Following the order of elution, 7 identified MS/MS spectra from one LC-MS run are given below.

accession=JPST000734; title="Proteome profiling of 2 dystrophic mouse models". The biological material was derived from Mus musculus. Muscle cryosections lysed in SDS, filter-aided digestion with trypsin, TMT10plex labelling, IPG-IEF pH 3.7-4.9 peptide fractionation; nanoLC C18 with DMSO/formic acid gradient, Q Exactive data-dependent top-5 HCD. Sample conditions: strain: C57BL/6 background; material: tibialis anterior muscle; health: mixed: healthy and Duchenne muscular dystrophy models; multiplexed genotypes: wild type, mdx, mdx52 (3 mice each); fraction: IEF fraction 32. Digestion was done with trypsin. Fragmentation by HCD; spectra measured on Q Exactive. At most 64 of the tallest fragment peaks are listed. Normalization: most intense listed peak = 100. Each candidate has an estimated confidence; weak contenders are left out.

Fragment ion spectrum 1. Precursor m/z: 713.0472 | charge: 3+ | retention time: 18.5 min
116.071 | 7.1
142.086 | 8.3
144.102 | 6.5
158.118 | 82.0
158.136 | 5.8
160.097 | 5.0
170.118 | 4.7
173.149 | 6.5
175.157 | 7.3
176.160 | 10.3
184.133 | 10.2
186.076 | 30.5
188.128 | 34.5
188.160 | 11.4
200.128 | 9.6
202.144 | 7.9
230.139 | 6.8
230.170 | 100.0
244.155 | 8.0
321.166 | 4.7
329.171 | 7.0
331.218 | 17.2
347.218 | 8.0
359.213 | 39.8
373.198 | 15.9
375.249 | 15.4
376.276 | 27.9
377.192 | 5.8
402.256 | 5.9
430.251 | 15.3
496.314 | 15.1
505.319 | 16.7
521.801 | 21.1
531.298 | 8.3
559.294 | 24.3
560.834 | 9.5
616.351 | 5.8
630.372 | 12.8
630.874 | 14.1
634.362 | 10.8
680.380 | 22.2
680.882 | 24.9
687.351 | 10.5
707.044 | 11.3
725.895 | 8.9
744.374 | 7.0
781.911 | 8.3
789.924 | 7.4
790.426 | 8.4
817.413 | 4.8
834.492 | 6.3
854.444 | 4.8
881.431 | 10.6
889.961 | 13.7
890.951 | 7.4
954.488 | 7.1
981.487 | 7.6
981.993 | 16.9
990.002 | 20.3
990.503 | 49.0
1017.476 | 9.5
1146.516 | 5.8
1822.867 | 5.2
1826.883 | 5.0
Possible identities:
1) (+229.16)-EAEQGSGEEK(+229.16)EEK(+229.16): 99%
Explained intensity: 43%
Source protein: ATP-binding cassette sub-family F member 1 (Abcf1, Q6P542)
Species: Mus musculus
Order not shown by the fragments: S6-E8
Peak assignments:
| m/z | ion |
|---|---|
| 376.276 | y1 |
| 505.319 | y2 |
| 634.362 | y3 |
| 496.314 | y4²⁺ |
| 560.834 | y5²⁺ |
| 725.895 | y9²⁺ |
| 789.924 | y10²⁺ |
| 854.444 | y11²⁺ |
| 889.961 | y12²⁺ |
| 359.213 | b1 |
| 430.251 | b2 |
| 559.294 | b3 |
| 687.351 | b4 |
| 744.374 | b5 |
| 1017.476 | b8 |
| 1146.516 | b9 |
| 881.431 | b12²⁺ |
| 244.155 | y2-H2O²⁺ |
| 616.351 | y3-H2O |
| 331.218 | a1 |
| 402.256 | a2 |
| 531.298 | a3 |
| 707.044 | precursor-H2O³⁺ |
| 230.170 | tag ion |
| 790.426 | y10²⁺ M+1 |

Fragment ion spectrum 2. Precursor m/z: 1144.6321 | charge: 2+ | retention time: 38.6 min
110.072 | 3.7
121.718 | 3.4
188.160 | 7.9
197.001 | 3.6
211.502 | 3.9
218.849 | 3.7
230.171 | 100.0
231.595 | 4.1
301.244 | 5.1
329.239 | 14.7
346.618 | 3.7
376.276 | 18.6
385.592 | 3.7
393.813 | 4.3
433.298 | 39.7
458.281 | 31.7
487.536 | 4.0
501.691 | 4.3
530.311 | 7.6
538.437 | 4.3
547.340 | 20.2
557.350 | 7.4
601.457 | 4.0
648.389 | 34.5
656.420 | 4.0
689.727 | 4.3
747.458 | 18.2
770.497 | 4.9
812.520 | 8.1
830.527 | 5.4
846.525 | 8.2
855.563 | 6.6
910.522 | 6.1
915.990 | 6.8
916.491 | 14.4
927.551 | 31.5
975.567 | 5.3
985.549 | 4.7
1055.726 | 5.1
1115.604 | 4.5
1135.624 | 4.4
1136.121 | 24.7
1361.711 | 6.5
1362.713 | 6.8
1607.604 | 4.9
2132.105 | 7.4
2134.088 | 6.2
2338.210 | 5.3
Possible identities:
1) (+229.16)-VEVVRDGEAEEVVTNGK(+229.16): 99%
Explained intensity: 78%
Source protein: Protein-arginine deiminase type-2 (Padi2, Q08642)
Species: Mus musculus
Order not shown by the fragments: G7-E10
Peak assignments:
| m/z | ion |
|---|---|
| 376.276 | y1 |
| 433.298 | y2 |
| 547.340 | y3 |
| 648.389 | y4 |
| 747.458 | y5 |
| 846.525 | y6 |
| 975.567 | y7 |
| 1361.711 | y11 |
| 915.990 | y15²⁺ |
| 329.239 | b1 |
| 458.281 | b2 |
| 557.350 | b3 |
| 656.420 | b4 |
| 812.520 | b5 |
| 927.551 | b6 |
| 530.311 | y3-NH3 |
| 910.522 | b6-NH3 |
| 301.244 | a1 |
| 1135.624 | precursor-H2O²⁺ |
| 1136.121 | precursor-NH3²⁺ |
| 230.171 | tag ion |
| 916.491 | y15²⁺ M+1 |
| 1362.713 | y11 M+1 |

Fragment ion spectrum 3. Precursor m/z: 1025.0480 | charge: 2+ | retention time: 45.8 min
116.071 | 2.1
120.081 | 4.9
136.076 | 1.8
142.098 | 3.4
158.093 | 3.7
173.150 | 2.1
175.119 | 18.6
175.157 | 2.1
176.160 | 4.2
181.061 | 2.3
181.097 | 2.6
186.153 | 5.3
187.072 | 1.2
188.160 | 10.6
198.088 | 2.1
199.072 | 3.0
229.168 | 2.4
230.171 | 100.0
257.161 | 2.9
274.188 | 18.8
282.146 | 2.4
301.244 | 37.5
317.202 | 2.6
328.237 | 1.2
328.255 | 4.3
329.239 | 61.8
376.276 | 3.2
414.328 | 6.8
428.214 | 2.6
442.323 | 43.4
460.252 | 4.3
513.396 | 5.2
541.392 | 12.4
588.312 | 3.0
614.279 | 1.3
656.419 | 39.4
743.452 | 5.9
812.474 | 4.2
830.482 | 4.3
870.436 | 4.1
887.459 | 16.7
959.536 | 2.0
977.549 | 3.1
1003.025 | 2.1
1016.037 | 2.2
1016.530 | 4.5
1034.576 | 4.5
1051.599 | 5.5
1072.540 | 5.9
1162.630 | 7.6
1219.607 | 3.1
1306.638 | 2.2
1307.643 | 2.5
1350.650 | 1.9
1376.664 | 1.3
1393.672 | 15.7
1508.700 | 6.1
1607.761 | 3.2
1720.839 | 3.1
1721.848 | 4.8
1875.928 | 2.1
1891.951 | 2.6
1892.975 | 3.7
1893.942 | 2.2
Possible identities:
1) (+229.16)-VLVDSSFGQPTTQGEVR: 99%
Explained intensity: 86%
Source protein: Cleavage and polyadenylation specificity factor subunit 1 (Cpsf1, Q9EPU4)
Species: Mus musculus
Order not shown by the fragments: P10-T12, G14-E15
Peak assignments:
| m/z | ion |
|---|---|
| 175.119 | y1 |
| 274.188 | y2 |
| 460.252 | y4 |
| 588.312 | y5 |
| 887.459 | y8 |
| 1072.540 | y10 |
| 1219.607 | y11 |
| 1306.638 | y12 |
| 1393.672 | y13 |
| 1508.700 | y14 |
| 1607.761 | y15 |
| 1720.839 | y16 |
| 329.239 | b1 |
| 442.323 | b2 |
| 541.392 | b3 |
| 656.419 | b4 |
| 743.452 | b5 |
| 830.482 | b6 |
| 977.549 | b7 |
| 1034.576 | b8 |
| 1162.630 | b9 |
| 158.093 | y1-NH3 |
| 257.161 | y2-NH3 |
| 870.436 | y8-NH3 |
| 812.474 | b6-H2O |
| 959.536 | b7-H2O |
| 301.244 | a1 |
| 414.328 | a2 |
| 513.396 | a3 |
| 1016.037 | precursor-H2O²⁺ |
| 1016.530 | precursor-NH3²⁺ |
| 187.072 | int GE |
| 428.214 | int QPTT |
| 614.279 | int PTTQGE |
| 120.081 | imm(F) |
| 230.171 | tag ion |
| 1307.643 | y12 M+1 |
| 1721.848 | y16 M+1 |

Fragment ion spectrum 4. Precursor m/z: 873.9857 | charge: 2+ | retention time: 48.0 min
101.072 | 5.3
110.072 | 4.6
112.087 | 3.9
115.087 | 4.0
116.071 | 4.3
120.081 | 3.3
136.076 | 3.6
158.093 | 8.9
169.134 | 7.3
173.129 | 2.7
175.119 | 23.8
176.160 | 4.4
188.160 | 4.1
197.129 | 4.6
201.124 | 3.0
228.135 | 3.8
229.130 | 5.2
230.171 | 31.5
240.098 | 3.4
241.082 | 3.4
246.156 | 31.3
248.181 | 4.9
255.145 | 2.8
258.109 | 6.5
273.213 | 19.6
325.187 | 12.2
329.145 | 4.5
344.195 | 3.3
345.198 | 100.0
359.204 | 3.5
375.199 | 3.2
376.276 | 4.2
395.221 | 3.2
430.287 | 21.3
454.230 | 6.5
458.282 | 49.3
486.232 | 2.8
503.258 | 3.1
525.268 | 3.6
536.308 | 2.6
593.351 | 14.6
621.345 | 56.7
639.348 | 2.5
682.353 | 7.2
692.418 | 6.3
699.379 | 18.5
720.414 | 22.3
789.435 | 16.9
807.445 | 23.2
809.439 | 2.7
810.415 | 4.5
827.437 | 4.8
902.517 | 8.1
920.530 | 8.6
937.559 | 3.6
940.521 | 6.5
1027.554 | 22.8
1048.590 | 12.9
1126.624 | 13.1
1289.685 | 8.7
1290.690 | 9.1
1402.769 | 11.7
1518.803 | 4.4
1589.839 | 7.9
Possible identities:
1) (+229.16)-DLYVSIQPVQEAR: 99%
Explained intensity: 87%
Source protein: RNA 3'-terminal phosphate cyclase (RtcA, Q9D7H3)
Species: Mus musculus
Order not shown by the fragments: P8-V9
Peak assignments:
| m/z | ion |
|---|---|
| 175.119 | y1 |
| 246.156 | y2 |
| 375.199 | y3 |
| 503.258 | y4 |
| 699.379 | y6 |
| 827.437 | y7 |
| 940.521 | y8 |
| 1027.554 | y9 |
| 1126.624 | y10 |
| 1289.685 | y11 |
| 1402.769 | y12 |
| 345.198 | b1 |
| 458.282 | b2 |
| 621.345 | b3 |
| 720.414 | b4 |
| 807.445 | b5 |
| 920.530 | b6 |
| 1048.590 | b7 |
| 158.093 | y1-NH3 |
| 229.130 | y2-NH3 |
| 486.232 | y4-NH3 |
| 682.353 | y6-NH3 |
| 810.415 | y7-NH3 |
| 789.435 | b5-H2O |
| 902.517 | b6-H2O |
| 430.287 | a2 |
| 593.351 | a3 |
| 692.418 | a4 |
| 169.134 | int PV-CO |
| 173.129 | int SI-CO |
| 197.129 | int PV |
| 201.124 | int SI |
| 228.135 | int VQ |
| 240.098 | int QE-H2O |
| 258.109 | int QE |
| 325.187 | int QPV |
| 329.145 | int QEA |
| 454.230 | int PVQE |
| 525.268 | int PVQEA |
| 101.072 | imm(Q) |
| 112.087 | imm(R-NH3) |
| 136.076 | imm(Y) |
| 230.171 | tag ion |
| 1290.690 | y11 M+1 |

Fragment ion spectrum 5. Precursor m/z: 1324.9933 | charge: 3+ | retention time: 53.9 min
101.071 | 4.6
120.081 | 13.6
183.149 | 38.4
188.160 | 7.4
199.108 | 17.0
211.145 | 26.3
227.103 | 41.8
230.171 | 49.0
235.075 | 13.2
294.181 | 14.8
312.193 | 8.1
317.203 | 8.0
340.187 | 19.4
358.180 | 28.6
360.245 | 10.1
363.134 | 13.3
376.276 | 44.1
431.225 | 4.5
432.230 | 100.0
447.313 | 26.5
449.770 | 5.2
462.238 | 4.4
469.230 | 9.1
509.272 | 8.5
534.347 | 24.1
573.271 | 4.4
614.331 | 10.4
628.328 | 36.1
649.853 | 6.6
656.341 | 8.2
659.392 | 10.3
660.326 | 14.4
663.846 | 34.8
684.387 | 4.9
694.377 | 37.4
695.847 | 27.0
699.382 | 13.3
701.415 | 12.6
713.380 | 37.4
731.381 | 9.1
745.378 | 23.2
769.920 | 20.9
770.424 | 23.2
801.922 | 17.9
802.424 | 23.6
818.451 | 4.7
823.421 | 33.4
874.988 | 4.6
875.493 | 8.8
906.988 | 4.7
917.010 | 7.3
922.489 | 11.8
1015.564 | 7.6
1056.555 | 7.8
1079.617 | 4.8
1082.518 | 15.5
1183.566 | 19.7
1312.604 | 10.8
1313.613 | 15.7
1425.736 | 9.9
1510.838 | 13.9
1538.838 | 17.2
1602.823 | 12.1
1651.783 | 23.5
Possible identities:
1) (+229.16)-SDLRPGSTM(+15.99)EAVLPIM(+15.99)SQFPEIETC(+57.02)VEC(+57.02)SAK(+229.16): 98%
Explained intensity: 70%
Source protein: Mitochondrial Rho GTPase 2 (Rhot2, Q8JZN7)
Species: Mus musculus
Order not shown by the fragments: L3-R4, P5-E10, P14-I15, M16-F19, P20-I22
Peak assignments:
| m/z | ion |
|---|---|
| 376.276 | y1 |
| 447.313 | y2 |
| 534.347 | y3 |
| 694.377 | y4 |
| 823.421 | y5 |
| 922.489 | y6 |
| 1082.518 | y7 |
| 1183.566 | y8 |
| 1312.604 | y9 |
| 1651.783 | y12 |
| 317.203 | b1 |
| 432.230 | b2 |
| 701.415 | b4 |
| 660.326 | b10²⁺ |
| 695.847 | b11²⁺ |
| 745.378 | b12²⁺ |
| 1602.823 | b13 |
| 801.922 | b13²⁺ |
| 906.988 | b15²⁺ |
| 684.387 | b4-NH3 |
| 1538.838 | b13-CH4SO |
| 183.149 | int LP-CO |
| 199.108 | int PE-CO |
| 211.145 | int LP |
| 227.103 | int PE |
| 235.075 | int M(+15.99)S |
| 340.187 | int PEI |
| 358.180 | int PIM(+15.99) |
| 363.134 | int M(+15.99)SQ |
| 469.230 | int PEIE |
| 573.271 | int PIM(+15.99)SQ |
| 101.071 | imm(Q) |
| 120.081 | imm(F) |
| 230.171 | tag ion |
| 802.424 | b13²⁺ M+1 |
| 1313.613 | y9 M+1 |

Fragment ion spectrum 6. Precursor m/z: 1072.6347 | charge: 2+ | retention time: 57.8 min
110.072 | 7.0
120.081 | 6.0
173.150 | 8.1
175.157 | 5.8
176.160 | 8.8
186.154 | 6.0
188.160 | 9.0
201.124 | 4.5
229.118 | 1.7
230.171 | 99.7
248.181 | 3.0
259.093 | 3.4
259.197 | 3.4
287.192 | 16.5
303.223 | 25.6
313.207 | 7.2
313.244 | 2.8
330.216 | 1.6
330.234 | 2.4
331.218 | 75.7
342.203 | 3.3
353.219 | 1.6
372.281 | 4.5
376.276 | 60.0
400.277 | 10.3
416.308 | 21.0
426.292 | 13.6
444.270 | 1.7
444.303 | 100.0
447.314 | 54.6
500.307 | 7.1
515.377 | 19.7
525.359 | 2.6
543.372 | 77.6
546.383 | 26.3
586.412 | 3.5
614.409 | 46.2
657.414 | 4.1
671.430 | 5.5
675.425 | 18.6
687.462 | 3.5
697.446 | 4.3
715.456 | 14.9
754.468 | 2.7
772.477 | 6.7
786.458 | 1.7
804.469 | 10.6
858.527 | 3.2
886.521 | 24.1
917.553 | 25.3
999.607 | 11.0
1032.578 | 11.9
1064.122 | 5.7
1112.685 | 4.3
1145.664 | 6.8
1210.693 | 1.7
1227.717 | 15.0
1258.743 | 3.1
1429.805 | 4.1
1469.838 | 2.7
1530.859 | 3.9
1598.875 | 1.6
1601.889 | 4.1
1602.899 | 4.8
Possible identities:
1) (+229.16)-TLVATGNLLDLEEVAK(+229.16): 99%
Explained intensity: 88%
Source protein: Low density lipoprotein receptor adapter protein 1 (Ldlrap1, Q8C142)
Species: Mus musculus
Order not shown by the fragments: none
Peak assignments:
| m/z | ion |
|---|---|
| 376.276 | y1 |
| 447.314 | y2 |
| 546.383 | y3 |
| 675.425 | y4 |
| 804.469 | y5 |
| 917.553 | y6 |
| 1032.578 | y7 |
| 1145.664 | y8 |
| 1258.743 | y9 |
| 1429.805 | y11 |
| 1530.859 | y12 |
| 1601.889 | y13 |
| 331.218 | b1 |
| 444.303 | b2 |
| 543.372 | b3 |
| 614.409 | b4 |
| 715.456 | b5 |
| 772.477 | b6 |
| 886.521 | b7 |
| 999.607 | b8 |
| 1112.685 | b9 |
| 1227.717 | b10 |
| 1469.838 | b12 |
| 1598.875 | b13 |
| 657.414 | y4-H2O |
| 786.458 | y5-H2O |
| 426.292 | b2-H2O |
| 525.359 | b3-H2O |
| 697.446 | b5-H2O |
| 754.468 | b6-H2O |
| 1210.693 | b10-NH3 |
| 303.223 | a1 |
| 416.308 | a2 |
| 515.377 | a3 |
| 586.412 | a4 |
| 687.462 | a5 |
| 858.527 | a7 |
| 1064.122 | precursor-NH3²⁺ |
| 201.124 | int LD-CO |
| 229.118 | int LD |
| 259.093 | int EE |
| 342.203 | int LLD |
| 230.171 | tag ion |
| 1602.899 | y13 M+1 |

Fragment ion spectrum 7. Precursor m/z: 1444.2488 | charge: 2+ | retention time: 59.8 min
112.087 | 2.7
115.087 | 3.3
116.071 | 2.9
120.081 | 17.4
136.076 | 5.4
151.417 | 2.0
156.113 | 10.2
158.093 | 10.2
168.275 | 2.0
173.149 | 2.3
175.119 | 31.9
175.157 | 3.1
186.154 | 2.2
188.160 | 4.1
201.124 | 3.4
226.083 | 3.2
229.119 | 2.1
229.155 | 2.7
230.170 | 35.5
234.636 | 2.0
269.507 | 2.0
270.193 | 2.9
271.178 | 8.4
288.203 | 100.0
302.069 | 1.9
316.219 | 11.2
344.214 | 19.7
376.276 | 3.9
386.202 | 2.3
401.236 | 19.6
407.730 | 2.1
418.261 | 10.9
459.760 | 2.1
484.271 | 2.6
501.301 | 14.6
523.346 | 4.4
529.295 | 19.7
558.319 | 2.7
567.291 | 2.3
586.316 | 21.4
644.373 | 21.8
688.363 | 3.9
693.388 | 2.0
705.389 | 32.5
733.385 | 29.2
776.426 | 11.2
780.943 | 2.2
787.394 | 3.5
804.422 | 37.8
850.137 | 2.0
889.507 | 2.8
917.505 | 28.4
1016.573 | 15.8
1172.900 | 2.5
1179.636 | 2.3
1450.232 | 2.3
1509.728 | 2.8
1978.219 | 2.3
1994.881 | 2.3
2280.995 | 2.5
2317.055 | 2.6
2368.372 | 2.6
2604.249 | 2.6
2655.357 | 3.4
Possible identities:
1) (+229.16)-NGQGFALVYSITAQSTFNDLQDLR: 99%
Explained intensity: 83%
Order not shown by the fragments: S10-D19, L20-D22
Peak assignments:
| m/z | ion |
|---|---|
| 175.119 | y1 |
| 288.203 | y2 |
| 644.373 | y5 |
| 344.214 | b1 |
| 401.236 | b2 |
| 529.295 | b3 |
| 586.316 | b4 |
| 733.385 | b5 |
| 804.422 | b6 |
| 917.505 | b7 |
| 1016.573 | b8 |
| 1179.636 | b9 |
| 158.093 | y1-NH3 |
| 270.193 | y2-H2O |
| 271.178 | y2-NH3 |
| 386.202 | y3-NH3 |
| 787.394 | b6-NH3 |
| 316.219 | a1 |
| 501.301 | a3 |
| 558.319 | a4 |
| 705.389 | a5 |
| 776.426 | a6 |
| 889.507 | a7 |
| 201.124 | int SI |
| 229.119 | int DL |
| 112.087 | imm(R-NH3) |
| 120.081 | imm(F) |
| 136.076 | imm(Y) |
| 230.170 | tag ion |